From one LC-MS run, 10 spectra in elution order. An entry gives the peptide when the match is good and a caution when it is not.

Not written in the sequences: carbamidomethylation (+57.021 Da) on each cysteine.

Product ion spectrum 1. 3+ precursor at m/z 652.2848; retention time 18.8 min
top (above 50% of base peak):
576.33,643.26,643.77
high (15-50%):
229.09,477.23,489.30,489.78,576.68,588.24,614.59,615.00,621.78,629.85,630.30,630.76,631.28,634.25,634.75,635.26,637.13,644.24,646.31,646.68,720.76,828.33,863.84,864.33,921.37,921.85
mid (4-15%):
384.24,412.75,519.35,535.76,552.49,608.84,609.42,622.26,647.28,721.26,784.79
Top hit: IDASKNEEDEGHSN[Ammonia-loss]SSPR
Posterior probability: 65%
Other candidates: -
Labelled peaks:
630.30  y6
384.24  y7^2+
412.75  y8^2+
477.23  y9^2+
720.76  y13^2+
784.79  y14^2+
828.33  y15^2+
863.84  y16^2+
576.33  y16^3+
921.37  y17^2+
614.59  y17^3+
229.09  b2
646.68  prec-H2O^3+

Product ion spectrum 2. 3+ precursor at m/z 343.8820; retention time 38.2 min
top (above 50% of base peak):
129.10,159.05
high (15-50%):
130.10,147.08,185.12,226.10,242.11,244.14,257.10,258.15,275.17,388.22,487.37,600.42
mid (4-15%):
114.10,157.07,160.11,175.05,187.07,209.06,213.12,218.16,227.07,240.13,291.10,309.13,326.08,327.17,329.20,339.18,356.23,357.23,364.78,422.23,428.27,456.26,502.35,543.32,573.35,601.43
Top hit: SVDKIVIQK
Posterior probability: 99%
Other candidates: -
Chemical formula: C46H84N12O14 | Calculated monoisotopic mass: 1028.6230 Da
Labelled peaks:
147.08  y1
275.17  y2
388.22  y3
487.37  y4
244.14  y4^2+
600.42  y5
364.78  y6^2+
422.23  y7^2+
187.07  b2
543.32  b5
129.10  y1-H2O
258.15  y2-NH3
159.05  a2
601.43  y5 isotope

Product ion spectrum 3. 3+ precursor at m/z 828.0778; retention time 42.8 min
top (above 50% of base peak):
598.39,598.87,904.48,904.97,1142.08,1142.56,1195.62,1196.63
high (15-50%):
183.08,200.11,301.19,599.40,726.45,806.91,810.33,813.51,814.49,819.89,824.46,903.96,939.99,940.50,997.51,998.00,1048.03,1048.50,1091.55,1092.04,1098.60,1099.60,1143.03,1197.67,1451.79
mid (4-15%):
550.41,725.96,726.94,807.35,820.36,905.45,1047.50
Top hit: unassigned

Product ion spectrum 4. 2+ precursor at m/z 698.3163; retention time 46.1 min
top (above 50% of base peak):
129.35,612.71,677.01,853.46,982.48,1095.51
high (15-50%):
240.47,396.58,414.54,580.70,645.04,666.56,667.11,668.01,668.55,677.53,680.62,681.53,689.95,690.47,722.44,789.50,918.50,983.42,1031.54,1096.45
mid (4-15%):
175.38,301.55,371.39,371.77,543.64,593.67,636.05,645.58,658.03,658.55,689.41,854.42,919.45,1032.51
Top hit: [Carbamyl]-EKLEMEM[Oxidation]EAAR
Posterior probability: 60%
Other candidates: [Carbamyl]-EKLEM[Oxidation]EMEAAR (confidence 5%); EK[Carbamyl]LEMEM[Oxidation]EAAR (confidence 5%)
Labelled peaks for the first candidate:
175.38  y1
722.44  y6
853.46  y7
982.48  y8
1095.51  y9
612.71  y10^2+
689.41  prec-H2O^2+
854.42  y7 isotope
983.42  y8 isotope
1096.45  y9 isotope

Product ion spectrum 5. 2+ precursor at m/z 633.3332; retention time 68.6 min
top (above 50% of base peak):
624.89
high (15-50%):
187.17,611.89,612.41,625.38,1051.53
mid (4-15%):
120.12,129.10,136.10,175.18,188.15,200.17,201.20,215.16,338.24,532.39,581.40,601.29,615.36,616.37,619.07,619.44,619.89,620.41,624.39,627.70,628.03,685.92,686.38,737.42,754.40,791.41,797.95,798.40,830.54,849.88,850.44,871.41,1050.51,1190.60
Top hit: none found

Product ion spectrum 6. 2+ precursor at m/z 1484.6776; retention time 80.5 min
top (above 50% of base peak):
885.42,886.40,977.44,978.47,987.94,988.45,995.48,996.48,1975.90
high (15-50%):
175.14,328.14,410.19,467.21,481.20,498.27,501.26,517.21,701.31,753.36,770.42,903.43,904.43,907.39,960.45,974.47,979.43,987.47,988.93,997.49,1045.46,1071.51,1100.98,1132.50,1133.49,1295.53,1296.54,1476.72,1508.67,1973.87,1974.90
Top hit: QAQVATGGGPGAPPGSQPDYSAAW[Oxidation]AEYYR
Posterior probability: 40%
Other candidates: -
Labelled peaks:
175.14  y1
501.26  y3
701.31  y5
903.43  y6
974.47  y7
1045.46  y8
1132.50  y9
1295.53  y10
1973.87  y17
987.94  y17^2+
328.14  b3
498.27  b5
770.42  b9
995.48  b12
885.42  y6-H2O
410.19  b4-NH3
481.20  b5-NH3
753.36  b9-NH3
907.39  b11-NH3
977.44  b12-H2O
978.47  b12-NH3
904.43  y6 isotope
979.43  b12-NH3 isotope
1133.49  y9 isotope

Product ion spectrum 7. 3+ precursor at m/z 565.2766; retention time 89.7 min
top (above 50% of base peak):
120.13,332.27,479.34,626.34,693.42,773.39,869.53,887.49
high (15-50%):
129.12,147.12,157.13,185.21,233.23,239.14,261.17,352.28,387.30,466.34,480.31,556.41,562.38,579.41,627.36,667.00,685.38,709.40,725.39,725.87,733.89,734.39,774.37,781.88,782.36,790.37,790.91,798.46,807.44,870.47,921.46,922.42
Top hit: [Carbamyl]-AITHLNNNFM[Oxidation]FGQK
Posterior probability: 30%
Other candidates: -
Labelled peaks:
147.12  y1
332.27  y3
479.34  y4
626.34  y5
773.39  y6
387.30  y6^2+
887.49  y7
733.89  y12^2+
790.37  y13^2+
466.34  b4
579.41  b5
693.42  b6
807.44  b7
921.46  b8
129.12  y1-H2O
781.88  y13-NH3^2+ or y13-H2O^2+
120.13  immonium F
480.31  y4 isotope
627.36  y5 isotope
922.42  b8 isotope

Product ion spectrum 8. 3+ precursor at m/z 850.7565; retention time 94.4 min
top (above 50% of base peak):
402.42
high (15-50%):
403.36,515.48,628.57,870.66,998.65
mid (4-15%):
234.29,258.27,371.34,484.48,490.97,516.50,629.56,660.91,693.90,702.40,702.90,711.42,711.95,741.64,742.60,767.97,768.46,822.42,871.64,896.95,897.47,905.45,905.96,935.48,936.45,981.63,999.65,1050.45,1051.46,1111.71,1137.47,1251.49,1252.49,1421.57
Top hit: NGPGFHN[Ammonia-loss]DIDSNSTIQEILIPASK
Posterior probability: 35%
Other candidates: N[Ammonia-loss]GPGFHNDIDSNSTIQEILIPASK (confidence 35%)
Labelled peaks for the first candidate:
234.29  y2
402.42  y4
515.48  y5
258.27  y5^2+
628.57  y6
741.64  y7
371.34  y7^2+
870.66  y8
998.65  y9
1111.71  y10
822.42  b8
935.48  b9
1050.45  b10
1137.47  b11
1251.49  b12
905.45  b17^2+
981.63  y9-NH3
660.91  b13-H2O^2+
711.42  b14-H2O^2+
767.97  b15-H2O^2+
403.36  y4 isotope
516.50  y5 isotope
629.56  y6 isotope
742.60  y7 isotope
871.64  y8 isotope
936.45  b9 isotope
999.65  y9 isotope
1051.46  b10 isotope
1252.49  b12 isotope

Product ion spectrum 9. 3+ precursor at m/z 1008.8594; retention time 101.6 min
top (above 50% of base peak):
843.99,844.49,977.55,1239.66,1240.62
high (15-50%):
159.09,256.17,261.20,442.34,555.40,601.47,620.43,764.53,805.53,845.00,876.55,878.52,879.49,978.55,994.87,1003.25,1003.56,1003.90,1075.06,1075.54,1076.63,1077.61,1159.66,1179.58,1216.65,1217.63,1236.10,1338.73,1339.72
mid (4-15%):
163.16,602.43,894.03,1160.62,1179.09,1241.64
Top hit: [Carbamyl]-LVEGILHAPDAGWGNLVYVVNYPKDNK
Posterior probability: 55%
Other candidates: -
Labelled peaks:
261.20  y2
601.47  y5
764.53  y6
878.52  y7
977.55  y8
1076.63  y9
1239.66  y10
620.43  y10^2+
1338.73  y11
1075.54  y19^2+
1179.58  y21^2+
1236.10  y22^2+
256.17  b2
442.34  b4
555.40  b5
805.53  b7
876.55  b8
1159.66  b11
1216.65  b12
843.99  b16^2+
1003.25  prec-H2O^3+
159.09  immonium W
602.43  y5 isotope
879.49  y7 isotope
978.55  y8 isotope
1077.61  y9 isotope
1160.62  b11 isotope
1217.63  b12 isotope
1240.62  y10 isotope
1339.72  y11 isotope

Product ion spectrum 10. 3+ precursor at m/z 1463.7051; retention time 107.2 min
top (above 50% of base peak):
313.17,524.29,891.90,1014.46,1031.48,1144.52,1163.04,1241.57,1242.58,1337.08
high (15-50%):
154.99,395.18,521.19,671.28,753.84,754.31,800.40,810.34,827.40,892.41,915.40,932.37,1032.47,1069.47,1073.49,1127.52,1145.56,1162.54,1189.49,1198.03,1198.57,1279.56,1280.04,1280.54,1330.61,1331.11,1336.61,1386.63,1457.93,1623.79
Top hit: QALVEFEDVLGACNAVNYAADNQIYIAGHPAFVNYSTSQK via the M+1 peak
Posterior probability: 80%
Other candidates: QALVEFEDVLGACNAVN[Deamidated]YAADNQIYIAGHPAFVNYSTSQK (confidence 5%)
Labelled peaks for the first candidate:
827.40  y7
1073.49  y9
1241.57  y11
753.84  y14^2+
1069.47  y19^2+
1163.04  y21^2+
1198.57  y22^2+
1280.04  y23^2+
1337.08  y24^2+
1386.63  y25^2+
313.17  b3
932.37  b8
1031.48  b9
395.18  b4-NH3
671.28  b6-NH3
800.40  b7-NH3
915.40  b8-NH3
1014.46  b9-NH3
810.34  y7-NH3 or y15^2+
1144.52  y10 or b10
1032.47  b9 isotope
1242.58  y11 isotope

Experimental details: The sample comes from Homo sapiens. Enzymatic digestion was performed using trypsin. Mass spectrometer: Orbitrap Fusion Lumos. Fragmentation method: HCD. Fragments were measured at unit resolution, so match them within 0.5 m/z.